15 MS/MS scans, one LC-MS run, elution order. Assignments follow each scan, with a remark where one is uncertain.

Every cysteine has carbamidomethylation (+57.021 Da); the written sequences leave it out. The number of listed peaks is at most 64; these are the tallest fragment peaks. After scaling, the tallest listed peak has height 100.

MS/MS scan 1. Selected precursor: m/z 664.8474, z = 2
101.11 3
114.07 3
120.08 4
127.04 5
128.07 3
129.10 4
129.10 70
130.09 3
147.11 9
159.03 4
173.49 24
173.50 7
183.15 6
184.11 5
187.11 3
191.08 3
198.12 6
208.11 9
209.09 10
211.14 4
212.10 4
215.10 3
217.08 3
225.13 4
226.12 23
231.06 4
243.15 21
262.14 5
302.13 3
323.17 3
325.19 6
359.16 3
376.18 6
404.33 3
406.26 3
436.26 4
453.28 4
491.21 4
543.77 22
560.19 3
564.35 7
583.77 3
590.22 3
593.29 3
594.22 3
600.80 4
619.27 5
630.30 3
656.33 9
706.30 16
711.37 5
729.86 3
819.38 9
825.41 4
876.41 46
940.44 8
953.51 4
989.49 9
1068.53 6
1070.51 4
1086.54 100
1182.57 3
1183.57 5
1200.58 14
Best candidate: KNPLGLSQDNDK, probability 0.99
Monoisotopic mass: 1327.6732 Da
Mass error: +5.3 ppm
Intensity explained: 74%
Fragment ions: {"147.11": "y1", "262.14": "y2", "376.18": "y3", "491.21": "y4", "619.27": "y5", "706.30": "y6", "819.38": "y7", "876.41": "y8", "989.49": "y9", "1086.54": "y10", "543.77": "y10²⁺", "1200.58": "y11", "600.80": "y11²⁺", "243.15": "b2", "453.28": "b4", "953.51": "b9", "1182.57": "b11", "129.10": "y1-H2O", "130.09": "y1-NH3", "359.16": "y3-NH3", "1068.53": "y10-H2O", "1183.57": "y11-NH3", "225.13": "b2-H2O", "226.12": "b2-NH3", "323.17": "b3-NH3", "436.26": "b4-NH3", "101.11": "a1", "656.33": "p-NH3²⁺", "183.15": "int PL-CO", "184.11": "int NP-CO", "211.14": "int PL", "212.10": "int NP", "325.19": "int NPL"}

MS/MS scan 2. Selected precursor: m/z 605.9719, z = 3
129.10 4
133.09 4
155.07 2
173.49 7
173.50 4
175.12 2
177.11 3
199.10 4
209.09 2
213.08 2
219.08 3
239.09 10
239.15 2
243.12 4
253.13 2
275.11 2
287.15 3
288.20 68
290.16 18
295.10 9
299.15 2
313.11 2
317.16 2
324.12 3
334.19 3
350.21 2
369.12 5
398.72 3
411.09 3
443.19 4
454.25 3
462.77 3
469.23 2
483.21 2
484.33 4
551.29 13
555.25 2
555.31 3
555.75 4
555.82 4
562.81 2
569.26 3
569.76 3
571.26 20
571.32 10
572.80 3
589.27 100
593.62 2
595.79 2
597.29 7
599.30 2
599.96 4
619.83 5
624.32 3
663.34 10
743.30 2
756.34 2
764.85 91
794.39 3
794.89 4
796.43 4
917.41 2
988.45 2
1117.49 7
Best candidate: AREPDFSNAEKPADIR, probability 0.99
Monoisotopic mass: 1814.8911 Da
Mass error: +1.5 ppm
Intensity explained: 39%
Fragment ions: {"175.12": "y1", "288.20": "y2", "571.32": "y5", "350.21": "y6²⁺", "624.32": "y11²⁺", "794.89": "y14²⁺", "569.26": "b5", "917.41": "b8", "988.45": "b9", "1117.49": "b10", "764.85": "b14²⁺", "756.34": "b14-NH3²⁺", "599.96": "p-H2O³⁺"}

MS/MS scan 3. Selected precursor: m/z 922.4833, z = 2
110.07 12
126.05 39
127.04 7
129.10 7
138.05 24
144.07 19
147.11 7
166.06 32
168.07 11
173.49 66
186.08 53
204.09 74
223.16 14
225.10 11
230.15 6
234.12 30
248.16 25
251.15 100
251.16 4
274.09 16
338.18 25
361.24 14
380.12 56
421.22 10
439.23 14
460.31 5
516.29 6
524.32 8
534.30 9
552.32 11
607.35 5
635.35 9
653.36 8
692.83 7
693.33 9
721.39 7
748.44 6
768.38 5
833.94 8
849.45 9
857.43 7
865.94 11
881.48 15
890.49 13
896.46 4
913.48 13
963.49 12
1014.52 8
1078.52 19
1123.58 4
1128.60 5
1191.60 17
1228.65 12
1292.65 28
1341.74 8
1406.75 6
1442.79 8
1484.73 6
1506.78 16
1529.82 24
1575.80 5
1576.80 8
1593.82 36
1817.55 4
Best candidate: IHSTLTLDNQNM[Oxidation]VITK, probability 0.99
Monoisotopic mass: 1842.9509 Da
Mass error: +0.6 ppm
Intensity explained: 56%
Fragment ions: {"147.11": "y1", "248.16": "y2", "361.24": "y3", "460.31": "y4", "607.35": "y5", "721.39": "y6", "849.45": "y7", "963.49": "y8", "1078.52": "y9", "1191.60": "y10", "1292.65": "y11", "1506.78": "y13", "1593.82": "y14", "865.94": "y15²⁺", "251.15": "b2", "338.18": "b3", "439.23": "b4", "552.32": "b5", "653.36": "b6", "881.48": "b8", "1123.58": "b10", "692.83": "b12²⁺", "129.10": "y1-H2O", "230.15": "y2-H2O", "1014.52": "y9-CH4SO", "1228.65": "y11-CH4SO", "1341.74": "y12-CH4SO", "1442.79": "y13-CH4SO", "1529.82": "y14-CH4SO", "1575.80": "y14-H2O", "833.94": "y15-CH4SO²⁺", "857.43": "y15-NH3²⁺", "421.22": "b4-H2O", "534.30": "b5-H2O", "635.35": "b6-H2O", "748.44": "b7-H2O", "223.16": "a2", "524.32": "a5", "890.49": "p-CH4SO²⁺", "913.48": "p-H2O²⁺", "225.10": "int HS", "110.07": "immonium H", "693.33": "b12²⁺ iso1", "1576.80": "y14-H2O iso1"}

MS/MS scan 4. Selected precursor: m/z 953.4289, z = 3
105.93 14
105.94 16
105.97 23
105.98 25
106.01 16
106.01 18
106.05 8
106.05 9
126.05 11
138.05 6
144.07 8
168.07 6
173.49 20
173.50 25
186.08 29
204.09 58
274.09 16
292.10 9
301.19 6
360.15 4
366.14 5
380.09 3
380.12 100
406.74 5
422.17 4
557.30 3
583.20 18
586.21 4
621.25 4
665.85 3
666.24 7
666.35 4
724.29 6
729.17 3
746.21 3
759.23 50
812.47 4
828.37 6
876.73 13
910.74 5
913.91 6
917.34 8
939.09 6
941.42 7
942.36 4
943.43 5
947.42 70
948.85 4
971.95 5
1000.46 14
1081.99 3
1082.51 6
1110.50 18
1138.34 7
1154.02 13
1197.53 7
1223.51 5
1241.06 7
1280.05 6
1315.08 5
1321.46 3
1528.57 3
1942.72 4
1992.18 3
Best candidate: ETFSSSGYGGSDHTDFAANDGGQRLPGK, probability 0.90
Monoisotopic mass: 2857.2539 Da
Mass error: +3.8 ppm
Intensity explained: 23%
Fragment ions: {"301.19": "y3", "812.47": "y8", "406.74": "y8²⁺", "665.85": "y13²⁺", "971.95": "y19²⁺", "1000.46": "y20²⁺", "1081.99": "y21²⁺", "1110.50": "y22²⁺", "1154.02": "y23²⁺", "1197.53": "y24²⁺", "1241.06": "y25²⁺", "876.73": "y26³⁺", "1528.57": "b15", "360.15": "b3-H2O", "621.25": "b6-H2O", "947.42": "p-H2O³⁺", "666.35": "y13²⁺ iso1"}

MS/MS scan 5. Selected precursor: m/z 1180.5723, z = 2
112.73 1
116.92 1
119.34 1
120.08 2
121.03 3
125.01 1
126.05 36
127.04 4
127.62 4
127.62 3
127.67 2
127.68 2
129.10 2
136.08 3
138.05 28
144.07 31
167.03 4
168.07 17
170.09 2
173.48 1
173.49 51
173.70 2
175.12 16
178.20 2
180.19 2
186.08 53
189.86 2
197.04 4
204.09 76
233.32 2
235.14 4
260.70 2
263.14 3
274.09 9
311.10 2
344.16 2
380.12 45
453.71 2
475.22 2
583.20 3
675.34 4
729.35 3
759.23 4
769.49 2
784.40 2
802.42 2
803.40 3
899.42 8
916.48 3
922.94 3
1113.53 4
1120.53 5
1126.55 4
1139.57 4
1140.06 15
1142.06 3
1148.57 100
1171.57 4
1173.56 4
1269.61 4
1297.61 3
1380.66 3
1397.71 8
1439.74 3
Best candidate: VYTTYRDGNNLM[Oxidation]IQSLNADR, probability 0.90
Monoisotopic mass: 2359.1227 Da
Mass error: +3.1 ppm
Intensity explained: 26%
Fragment ions: {"175.12": "y1", "475.22": "y4", "675.34": "y6", "803.40": "y7", "916.48": "y8", "263.14": "b2", "784.40": "b6", "899.42": "b7", "1297.61": "b11", "344.16": "y3-NH3", "1397.71": "y13-CH4SO", "235.14": "a2", "1148.57": "p-CH4SO²⁺", "1171.57": "p-H2O²⁺", "136.08": "immonium Y"}

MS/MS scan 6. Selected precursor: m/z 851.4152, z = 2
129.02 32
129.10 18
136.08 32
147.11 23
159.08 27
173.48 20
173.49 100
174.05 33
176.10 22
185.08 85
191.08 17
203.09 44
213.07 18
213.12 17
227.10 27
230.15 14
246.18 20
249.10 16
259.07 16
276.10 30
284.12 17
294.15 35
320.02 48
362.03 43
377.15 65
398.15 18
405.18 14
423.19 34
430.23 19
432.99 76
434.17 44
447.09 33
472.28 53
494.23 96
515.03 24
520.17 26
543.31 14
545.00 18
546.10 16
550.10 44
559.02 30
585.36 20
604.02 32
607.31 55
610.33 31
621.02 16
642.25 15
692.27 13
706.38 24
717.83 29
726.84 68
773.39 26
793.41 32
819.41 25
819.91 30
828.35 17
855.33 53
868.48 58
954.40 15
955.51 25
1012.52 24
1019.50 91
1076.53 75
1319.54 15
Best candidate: M[Oxidation]QEDWKPADIPEVK, probability 0.90
Monoisotopic mass: 1700.8080 Da
Mass error: +4.6 ppm
Intensity explained: 18%
Fragment ions: {"147.11": "y1", "246.18": "y2", "472.28": "y4", "585.36": "y5", "868.48": "y8", "276.10": "b2", "520.17": "b4", "129.10": "y1-H2O", "259.07": "b2-NH3", "642.25": "b5-CH4SO", "377.15": "a3", "819.41": "p-CH4SO²⁺", "819.91": "p-CH4SO²⁺ iso1"}

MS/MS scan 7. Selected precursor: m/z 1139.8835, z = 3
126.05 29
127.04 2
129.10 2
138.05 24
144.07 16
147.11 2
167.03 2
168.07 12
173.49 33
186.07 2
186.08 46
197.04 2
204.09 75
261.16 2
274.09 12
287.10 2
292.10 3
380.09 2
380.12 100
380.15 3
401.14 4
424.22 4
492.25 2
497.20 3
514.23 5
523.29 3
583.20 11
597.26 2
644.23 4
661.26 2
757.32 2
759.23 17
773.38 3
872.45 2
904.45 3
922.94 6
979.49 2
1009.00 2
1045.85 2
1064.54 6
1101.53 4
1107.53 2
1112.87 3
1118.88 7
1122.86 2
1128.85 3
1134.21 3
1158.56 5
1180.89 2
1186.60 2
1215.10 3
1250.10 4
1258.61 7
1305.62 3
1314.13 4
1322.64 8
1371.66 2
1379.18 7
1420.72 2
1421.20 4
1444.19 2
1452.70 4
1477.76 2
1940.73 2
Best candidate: DGNNLM[Oxidation]IQSLNADRTSLNEEEGKVSYVYNK, probability 0.99
Monoisotopic mass: 3416.6154 Da
Mass error: +3.9 ppm
Intensity explained: 18%
Fragment ions: {"147.11": "y1", "261.16": "y2", "424.22": "y3", "523.29": "y4", "773.38": "y6", "872.45": "y7", "1186.60": "y10", "1101.53": "y19²⁺", "1158.56": "y20²⁺", "1215.10": "y21²⁺", "1258.61": "y22²⁺", "1322.64": "y23²⁺", "1379.18": "y24²⁺", "1452.70": "y25²⁺", "287.10": "b3", "401.14": "b4", "514.23": "b5", "661.26": "b6", "129.10": "y1-H2O", "1250.10": "y22-NH3²⁺", "1444.19": "y25-NH3²⁺", "497.20": "b5-NH3", "597.26": "b6-CH4SO", "644.23": "b6-NH3", "757.32": "b7-NH3", "1314.13": "b24-H2O²⁺", "1134.21": "p-NH3³⁺"}

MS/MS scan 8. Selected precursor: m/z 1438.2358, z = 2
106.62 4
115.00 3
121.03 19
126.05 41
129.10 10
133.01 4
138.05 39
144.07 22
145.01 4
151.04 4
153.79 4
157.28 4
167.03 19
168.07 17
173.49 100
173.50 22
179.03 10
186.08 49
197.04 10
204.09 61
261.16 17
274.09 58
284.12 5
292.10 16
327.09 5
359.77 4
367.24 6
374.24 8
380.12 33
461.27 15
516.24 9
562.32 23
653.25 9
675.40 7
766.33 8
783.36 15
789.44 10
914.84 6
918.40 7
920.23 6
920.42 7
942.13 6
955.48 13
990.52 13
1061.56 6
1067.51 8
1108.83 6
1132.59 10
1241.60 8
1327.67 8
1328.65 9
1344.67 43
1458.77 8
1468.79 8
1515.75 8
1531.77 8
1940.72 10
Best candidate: TKNGDSGM[Oxidation]LVNTALLPDAANSNITSIGGK, probability 0.90
Monoisotopic mass: 2874.4393 Da
Mass error: +6.2 ppm
Intensity explained: 24%
Fragment ions: {"261.16": "y3", "374.24": "y4", "461.27": "y5", "562.32": "y6", "675.40": "y7", "789.44": "y8", "990.52": "y10", "1061.56": "y11", "1132.59": "y12", "1344.67": "y14", "516.24": "b5", "920.42": "b9", "1531.77": "b15", "129.10": "y1-H2O", "1327.67": "y14-NH3", "955.48": "b10-CH4SO", "284.12": "int PDA"}

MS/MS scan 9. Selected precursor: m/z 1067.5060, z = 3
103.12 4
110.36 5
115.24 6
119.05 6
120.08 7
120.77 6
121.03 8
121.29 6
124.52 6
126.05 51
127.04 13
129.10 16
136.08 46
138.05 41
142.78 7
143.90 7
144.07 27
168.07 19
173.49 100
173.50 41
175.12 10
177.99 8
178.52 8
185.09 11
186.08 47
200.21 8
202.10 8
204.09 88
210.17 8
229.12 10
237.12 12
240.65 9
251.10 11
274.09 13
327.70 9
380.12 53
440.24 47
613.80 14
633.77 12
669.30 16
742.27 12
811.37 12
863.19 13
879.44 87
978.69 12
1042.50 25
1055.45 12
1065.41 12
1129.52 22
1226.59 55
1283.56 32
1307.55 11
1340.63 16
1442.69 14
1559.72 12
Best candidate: [Gln->pyro-Glu]-QNKWETGNNLDVLTYTNPSYPNLDHQR, probability 0.90
Monoisotopic mass: 3199.4959 Da
Mass error: +0.1 ppm
Intensity explained: 32%
Fragment ions: {"175.12": "y1", "440.24": "y3", "879.44": "y7", "1042.50": "y8", "1226.59": "y10", "613.80": "y10²⁺", "1340.63": "y11", "669.30": "b5", "1055.45": "b9", "1283.56": "b11", "633.77": "b11-NH3²⁺", "136.08": "immonium Y"}

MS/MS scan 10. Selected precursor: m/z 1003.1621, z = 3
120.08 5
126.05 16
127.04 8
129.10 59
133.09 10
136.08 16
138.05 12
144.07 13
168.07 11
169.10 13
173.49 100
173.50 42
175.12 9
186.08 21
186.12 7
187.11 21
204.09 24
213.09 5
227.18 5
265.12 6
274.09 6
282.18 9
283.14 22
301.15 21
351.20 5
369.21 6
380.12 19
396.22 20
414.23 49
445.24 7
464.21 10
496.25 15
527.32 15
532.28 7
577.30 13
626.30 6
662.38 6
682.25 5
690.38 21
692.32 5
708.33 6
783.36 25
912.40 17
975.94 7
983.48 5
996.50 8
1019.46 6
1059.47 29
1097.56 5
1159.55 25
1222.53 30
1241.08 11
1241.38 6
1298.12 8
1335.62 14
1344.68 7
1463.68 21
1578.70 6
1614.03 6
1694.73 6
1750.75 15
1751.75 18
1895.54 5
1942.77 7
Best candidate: DGKILYPALSAKGDDGALYFEGTEGTYR, probability 0.99
Monoisotopic mass: 3006.4611 Da
Mass error: +1.1 ppm
Intensity explained: 49%
Fragment ions: {"175.12": "y1", "496.25": "y4", "783.36": "y7", "912.40": "y8", "1059.47": "y9", "1222.53": "y10", "1335.62": "y11", "1463.68": "y13", "1578.70": "y14", "1750.75": "y16", "1159.55": "y22²⁺", "1241.08": "y23²⁺", "301.15": "b3", "414.23": "b4", "527.32": "b5", "690.38": "b6", "708.33": "y6-H2O", "283.14": "b3-H2O", "396.22": "b4-H2O", "662.38": "a6", "169.10": "int PA", "186.12": "int GK", "227.18": "int IL", "265.12": "int TY", "282.18": "int PAL", "369.21": "int PALS", "445.24": "int LYPA", "120.08": "immonium F", "136.08": "immonium Y", "1751.75": "y16 iso1"}

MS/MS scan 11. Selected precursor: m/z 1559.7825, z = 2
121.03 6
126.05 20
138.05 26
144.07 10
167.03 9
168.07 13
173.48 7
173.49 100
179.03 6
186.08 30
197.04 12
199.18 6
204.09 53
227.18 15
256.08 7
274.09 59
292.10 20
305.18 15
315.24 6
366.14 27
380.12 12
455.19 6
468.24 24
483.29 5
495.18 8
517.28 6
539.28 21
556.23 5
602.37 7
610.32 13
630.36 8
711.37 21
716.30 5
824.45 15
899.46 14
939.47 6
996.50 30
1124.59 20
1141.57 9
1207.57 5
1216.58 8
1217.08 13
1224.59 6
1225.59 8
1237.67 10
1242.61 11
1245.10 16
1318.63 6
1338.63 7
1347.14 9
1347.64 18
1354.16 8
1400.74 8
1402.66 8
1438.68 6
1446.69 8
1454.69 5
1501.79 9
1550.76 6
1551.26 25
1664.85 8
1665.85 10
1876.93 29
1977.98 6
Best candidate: ILAQGFGPDNQTPDYTYLKGDITAAYSAK, probability 0.99
Monoisotopic mass: 3117.5295 Da
Mass error: +6.7 ppm
Intensity explained: 51%
Fragment ions: {"305.18": "y3", "468.24": "y4", "539.28": "y5", "610.32": "y6", "711.37": "y7", "824.45": "y8", "939.47": "y9", "996.50": "y10", "1124.59": "y11", "1237.67": "y12", "1400.74": "y13", "1501.79": "y14", "1664.85": "y15", "1876.93": "y17", "1977.98": "y18", "1216.58": "y22²⁺", "1245.10": "y23²⁺", "1318.63": "y24²⁺", "1347.14": "y25²⁺", "1446.69": "y27²⁺", "227.18": "b2", "483.29": "b5", "630.36": "b6", "899.46": "b9", "1141.57": "b11", "1242.61": "b12", "1454.69": "b14", "1207.57": "y22-H2O²⁺", "1338.63": "y25-NH3²⁺", "1402.66": "y26-NH3²⁺", "1224.59": "b12-H2O", "1225.59": "b12-NH3", "199.18": "a2", "602.37": "a6", "1550.76": "p-H2O²⁺", "1551.26": "p-NH3²⁺", "455.19": "int PDNQ", "556.23": "int PDNQT", "1217.08": "y22²⁺ iso1", "1347.64": "y25²⁺ iso1", "1665.85": "y15 iso1"}

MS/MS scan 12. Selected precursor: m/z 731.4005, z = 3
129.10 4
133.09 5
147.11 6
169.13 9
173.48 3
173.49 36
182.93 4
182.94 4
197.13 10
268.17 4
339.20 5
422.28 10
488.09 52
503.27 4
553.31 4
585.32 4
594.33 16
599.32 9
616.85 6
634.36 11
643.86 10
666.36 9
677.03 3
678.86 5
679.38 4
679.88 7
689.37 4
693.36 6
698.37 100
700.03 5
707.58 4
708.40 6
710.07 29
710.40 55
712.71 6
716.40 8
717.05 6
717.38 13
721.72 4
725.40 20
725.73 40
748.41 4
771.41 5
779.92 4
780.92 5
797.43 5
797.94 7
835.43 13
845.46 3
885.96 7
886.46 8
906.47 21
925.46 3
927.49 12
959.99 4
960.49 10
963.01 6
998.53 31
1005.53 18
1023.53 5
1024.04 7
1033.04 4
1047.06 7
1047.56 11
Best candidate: VPAAM[Oxidation]IVFDKVVASNPDFKK, probability 0.99
Monoisotopic mass: 2191.1711 Da
Mass error: +3.9 ppm
Intensity explained: 72%
Fragment ions: {"147.11": "y1", "422.28": "y3", "634.36": "y5", "835.43": "y7", "906.47": "y8", "1005.53": "y9", "503.27": "y9²⁺", "616.85": "y11²⁺", "797.43": "y14²⁺", "927.49": "y16²⁺", "963.01": "y17²⁺", "998.53": "y18²⁺", "1047.06": "y19²⁺", "698.37": "y19³⁺", "197.13": "b2", "268.17": "b3", "339.20": "b4", "599.32": "b6", "845.46": "b8", "960.49": "b9", "594.33": "b11²⁺", "643.86": "b12²⁺", "679.38": "b13²⁺", "779.92": "b15²⁺", "885.96": "b17²⁺", "1023.53": "b19²⁺", "129.10": "y1-H2O", "585.32": "b11-H2O²⁺", "771.41": "b15-NH3²⁺", "169.13": "a2", "710.07": "p-CH4SO³⁺", "725.40": "p-H2O³⁺", "725.73": "p-NH3³⁺", "710.40": "p-CH4SO³⁺ iso1", "797.94": "y14²⁺ iso1", "886.46": "b17²⁺ iso1", "1024.04": "b19²⁺ iso1", "1047.56": "y19²⁺ iso1"}

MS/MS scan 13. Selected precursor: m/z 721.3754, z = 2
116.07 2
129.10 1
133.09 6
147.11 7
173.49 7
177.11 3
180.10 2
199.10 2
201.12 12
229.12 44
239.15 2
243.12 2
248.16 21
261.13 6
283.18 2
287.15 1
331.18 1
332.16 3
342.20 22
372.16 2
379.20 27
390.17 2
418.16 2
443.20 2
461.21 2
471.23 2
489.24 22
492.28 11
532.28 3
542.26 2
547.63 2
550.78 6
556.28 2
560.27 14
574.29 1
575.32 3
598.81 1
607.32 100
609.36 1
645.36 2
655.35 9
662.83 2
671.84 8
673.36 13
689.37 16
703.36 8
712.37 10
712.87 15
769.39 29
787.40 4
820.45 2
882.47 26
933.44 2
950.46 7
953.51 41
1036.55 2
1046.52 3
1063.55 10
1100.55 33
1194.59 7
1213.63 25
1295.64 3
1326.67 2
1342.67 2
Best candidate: VELM[Oxidation]ALNYLMTK, probability 0.99
Monoisotopic mass: 1440.7357 Da
Mass error: +0.4 ppm
Intensity explained: 92%
Fragment ions: {"147.11": "y1", "248.16": "y2", "379.20": "y3", "492.28": "y4", "655.35": "y5", "769.39": "y6", "882.47": "y7", "953.51": "y8", "1100.55": "y9", "550.78": "y9²⁺", "1213.63": "y10", "607.32": "y10²⁺", "1342.67": "y11", "671.84": "y11²⁺", "229.12": "b2", "342.20": "b3", "489.24": "b4", "560.27": "b5", "673.36": "b6", "787.40": "b7", "950.46": "b8", "1063.55": "b9", "1194.59": "b10", "1295.64": "b11", "129.10": "y1-H2O", "1036.55": "y9-CH4SO", "575.32": "y10-CH4SO²⁺", "598.81": "y10-NH3²⁺", "662.83": "y11-H2O²⁺", "471.23": "b4-H2O", "542.26": "b5-H2O", "609.36": "b6-CH4SO", "933.44": "b8-NH3", "1046.52": "b9-NH3", "201.12": "a2", "532.28": "a5", "645.36": "a6", "689.37": "p-CH4SO²⁺", "712.37": "p-H2O²⁺", "712.87": "p-NH3²⁺", "261.13": "int LM[Oxidation]", "332.16": "int LM[Oxidation]A", "372.16": "int ELM[Oxidation]-H2O", "390.17": "int ELM[Oxidation]", "461.21": "int ELM[Oxidation]A"}

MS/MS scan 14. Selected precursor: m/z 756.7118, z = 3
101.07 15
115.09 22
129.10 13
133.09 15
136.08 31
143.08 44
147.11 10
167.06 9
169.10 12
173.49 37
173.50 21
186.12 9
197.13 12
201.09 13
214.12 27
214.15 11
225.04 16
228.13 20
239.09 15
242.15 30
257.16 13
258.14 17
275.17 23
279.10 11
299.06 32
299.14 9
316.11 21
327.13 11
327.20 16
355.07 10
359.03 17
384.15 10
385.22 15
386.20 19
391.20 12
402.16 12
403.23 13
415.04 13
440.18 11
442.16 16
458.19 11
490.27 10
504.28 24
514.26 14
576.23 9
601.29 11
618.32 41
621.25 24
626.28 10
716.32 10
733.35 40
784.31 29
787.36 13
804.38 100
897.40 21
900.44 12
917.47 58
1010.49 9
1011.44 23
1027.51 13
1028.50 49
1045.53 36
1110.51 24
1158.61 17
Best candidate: AAAEDYYLNVIQIADNTQQK, probability 0.99
Monoisotopic mass: 2267.1070 Da
Mass error: +2.9 ppm
Intensity explained: 81%
Fragment ions: {"147.11": "y1", "275.17": "y2", "403.23": "y3", "504.28": "y4", "618.32": "y5", "733.35": "y6", "804.38": "y7", "917.47": "y8", "1045.53": "y9", "1158.61": "y10", "143.08": "b2", "214.12": "b3", "458.19": "b5", "621.25": "b6", "784.31": "b7", "897.40": "b8", "1011.44": "b9", "1110.51": "b10", "129.10": "y1-H2O", "257.16": "y2-H2O", "258.14": "y2-NH3", "385.22": "y3-H2O", "386.20": "y3-NH3", "601.29": "y5-NH3", "716.32": "y6-NH3", "787.36": "y7-NH3", "900.44": "y8-NH3", "1027.51": "y9-H2O", "1028.50": "y9-NH3", "514.26": "y9-H2O²⁺", "440.18": "b5-H2O", "115.09": "a2", "186.12": "a3", "201.09": "int AE", "214.15": "int IQ-CO", "228.13": "int LN", "242.15": "int IQ", "279.10": "int DY", "299.14": "int YY-CO", "316.11": "int AED", "327.13": "int YY", "327.20": "int LNV", "391.20": "int YLN", "402.16": "int ADNT", "442.16": "int DYY", "490.27": "int YLNV", "101.07": "immonium Q", "136.08": "immonium Y"}

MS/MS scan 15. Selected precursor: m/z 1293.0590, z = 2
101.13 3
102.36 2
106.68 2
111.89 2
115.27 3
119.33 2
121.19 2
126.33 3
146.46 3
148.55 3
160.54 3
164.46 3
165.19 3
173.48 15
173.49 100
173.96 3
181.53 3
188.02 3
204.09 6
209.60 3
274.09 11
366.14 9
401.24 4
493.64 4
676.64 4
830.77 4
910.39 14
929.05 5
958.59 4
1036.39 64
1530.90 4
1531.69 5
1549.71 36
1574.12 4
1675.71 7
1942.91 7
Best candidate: GVPWCFYPNTIDVPPEEECEF, probability 0.60; else anything else, probability 0.40
Fragment ions: {"1036.39": "y8", "1675.71": "y14", "910.39": "b7", "1549.71": "b13", "1531.69": "b13-H2O"}

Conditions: Protease for the digest: trypsin. Recorded with HCD fragmentation (instrument: Orbitrap Fusion).